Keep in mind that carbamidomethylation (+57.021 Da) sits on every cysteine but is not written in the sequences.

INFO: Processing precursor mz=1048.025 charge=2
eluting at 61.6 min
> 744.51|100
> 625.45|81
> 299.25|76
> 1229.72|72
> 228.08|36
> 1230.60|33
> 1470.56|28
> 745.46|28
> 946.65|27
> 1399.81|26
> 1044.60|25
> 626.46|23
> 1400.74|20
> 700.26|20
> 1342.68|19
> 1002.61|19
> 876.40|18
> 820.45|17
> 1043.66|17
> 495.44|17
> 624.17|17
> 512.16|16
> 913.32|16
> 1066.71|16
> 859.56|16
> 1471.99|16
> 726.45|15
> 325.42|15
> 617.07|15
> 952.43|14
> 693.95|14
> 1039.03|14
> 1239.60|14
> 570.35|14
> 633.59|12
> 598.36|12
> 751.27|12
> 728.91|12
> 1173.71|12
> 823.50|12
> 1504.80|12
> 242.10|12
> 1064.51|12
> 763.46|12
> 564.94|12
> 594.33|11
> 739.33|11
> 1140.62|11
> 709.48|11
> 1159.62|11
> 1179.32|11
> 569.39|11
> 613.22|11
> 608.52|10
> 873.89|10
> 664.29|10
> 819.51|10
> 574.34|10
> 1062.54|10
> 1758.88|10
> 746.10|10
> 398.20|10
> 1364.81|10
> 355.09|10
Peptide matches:
* [Carbamyl]-IAAVNLAGIGEPSDPSEHFK 0.80
Precursor neutral mass: 2094.035 Da
Peak annotations:
y6	744.51
b6	625.45
b3	299.25
y11	1229.72
b2	228.08
y11+i	1230.60
y14	1470.56
y6+i	745.46
y8	946.65
y13	1399.81
b6+i	626.46
y13+i	1400.74
y12	1342.68
y9	1043.66
b5-NH3	495.44
b5	512.16
y7	859.56
y6-H2O	726.45
parent-H2O(2+)	1039.03
b6-NH3	608.52
b4	398.20

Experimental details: Derived from Homo sapiens. Experimental condition: material: vastus lateralis muscle; clinical group: healthy, physically active; treatment: daily deuterium oxide (D2O) intake; time: day 8 of D2O intake. The peptides come from proteins digested with trypsin. Spectra were recorded on Q Exactive HF using HCD fragmentation. MS2 resolution: low (0.5 m/z tolerance).